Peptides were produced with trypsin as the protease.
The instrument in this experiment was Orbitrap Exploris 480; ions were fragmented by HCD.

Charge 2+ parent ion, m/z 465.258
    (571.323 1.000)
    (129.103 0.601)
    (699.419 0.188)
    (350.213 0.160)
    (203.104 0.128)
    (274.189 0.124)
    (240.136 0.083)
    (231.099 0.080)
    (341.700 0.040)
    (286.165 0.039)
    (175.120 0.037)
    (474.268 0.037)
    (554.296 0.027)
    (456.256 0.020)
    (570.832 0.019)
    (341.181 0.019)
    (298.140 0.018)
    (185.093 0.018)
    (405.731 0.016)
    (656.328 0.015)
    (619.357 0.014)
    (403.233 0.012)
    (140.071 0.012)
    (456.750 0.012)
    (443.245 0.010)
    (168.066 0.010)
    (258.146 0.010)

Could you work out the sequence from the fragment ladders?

Neutral precursor mass: 928.501 Da, from m/z 465.258 at charge 2+.

y-ion series, C-terminus onward, starting at 19.018 (water plus a proton):
y1 175.120: +156.102 = R
y2 274.189: +99.069 = V
y3 403.233: +129.044 = E
y4 474.268: +71.035 = A
y5 571.323: +97.055 = P
y6 699.419: +128.096 = K
Remaining mass between the last y ion and MH+: 230.09 = possibly E + T, or M + V (order not shown)

Start at 1.007 (a proton) and follow the b series from the N-terminus:
b2 231.099: +230.092 = possibly E + T, or M + V (order not shown)
b? 656.328: +425.229 = residues not identified by this step
Gap between the last b ion and the whole peptide (MH+, less water): 255.17 = possibly R + V (order not shown)

That gives <230.092>KPAEVR; these steps do not settle the rest.

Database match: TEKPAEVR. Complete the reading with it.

230.092: TE, 230.090 by calculation
Total: 928.498 Da calculated, 928.501 Da from the precursor.

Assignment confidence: 99%
Matched peaks: 175.12 y1, 203.10 a2, 231.10 b2, 240.14 internal EK-H2O, 258.15 internal EK, 274.19 y2, 286.17 y5++, 298.14 internal PAE, 341.18 b3-H2O, 341.70 y6-NH3++, 350.21 y6++, 403.23 y3, 405.73 y7-H2O++, 456.26 precursor-H2O++, 456.75 precursor-NH3++, 474.27 y4, 554.30 y5-NH3, 571.32 y5, 656.33 b6, 699.42 y6